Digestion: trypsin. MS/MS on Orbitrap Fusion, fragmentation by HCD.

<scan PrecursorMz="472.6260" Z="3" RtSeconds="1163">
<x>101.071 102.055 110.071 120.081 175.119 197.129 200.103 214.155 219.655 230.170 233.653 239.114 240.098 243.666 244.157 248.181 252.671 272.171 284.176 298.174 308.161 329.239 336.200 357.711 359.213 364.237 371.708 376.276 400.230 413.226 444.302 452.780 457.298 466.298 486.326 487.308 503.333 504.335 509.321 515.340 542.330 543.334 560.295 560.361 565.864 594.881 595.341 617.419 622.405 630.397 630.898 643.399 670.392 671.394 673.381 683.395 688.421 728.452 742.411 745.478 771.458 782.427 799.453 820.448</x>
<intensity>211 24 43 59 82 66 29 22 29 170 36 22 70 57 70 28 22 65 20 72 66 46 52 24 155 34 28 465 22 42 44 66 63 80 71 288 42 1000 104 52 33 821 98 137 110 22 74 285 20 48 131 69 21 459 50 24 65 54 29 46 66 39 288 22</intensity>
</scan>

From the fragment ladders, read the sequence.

The precursor m/z of 472.6260 at charge 3+ translates to a neutral mass of 1414.856 Da.

y series, reading in from the C-terminus, initial value water plus a proton (19.018):
y1 376.276: +357.258 = K(+229.16)
y2 504.335: +128.059 = Q
y3 617.419: +113.084 = L/I
y4 745.478: +128.059 = Q
Intact peptide (MH+) less the final y ion: 670.39 = an open gap

From a start of one proton (1.007), the b ions read from the N-terminal end:
b1 359.213: +358.206 = E with the terminal +229.16
b3 543.334: +184.121 = a gap (could be A + L/I, in either order)
b4 671.394: +128.060 = Q
b5 799.453: +128.059 = Q
From: last b ion; to: whole peptide (MH+ - H2O); difference: 598.40 = an open gap

So far the sequence reads (tmt)-E<gap 184.121>QQLQK(tmt), with masses in place of the unread parts. Each L may be isoleucine.

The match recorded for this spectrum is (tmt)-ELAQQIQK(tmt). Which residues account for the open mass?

LA accounts for the 184.121 gap (calc. 184.121).
Its calculated mass is 1414.855 Da, and the precursor gives 1414.856.

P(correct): 99%
Assigned peaks: 101.071: immonium Q, 102.055: immonium E, 200.103: int. AQ, 230.170: whole tag, 244.157: y_2-NH3++, 252.671: y_2++, 359.213: b_1, 376.276: y_1, 444.302: a_2, 486.326: y_2-H2O, 487.308: y_2-NH3, 504.335: y_2, 515.340: a_3, 543.334: b_3, 617.419: y_3, 643.399: a_4, 671.394: b_4, 728.452: y_4-NH3, 745.478: y_4, 771.458: a_5, 782.427: b_5-NH3, 799.453: b_5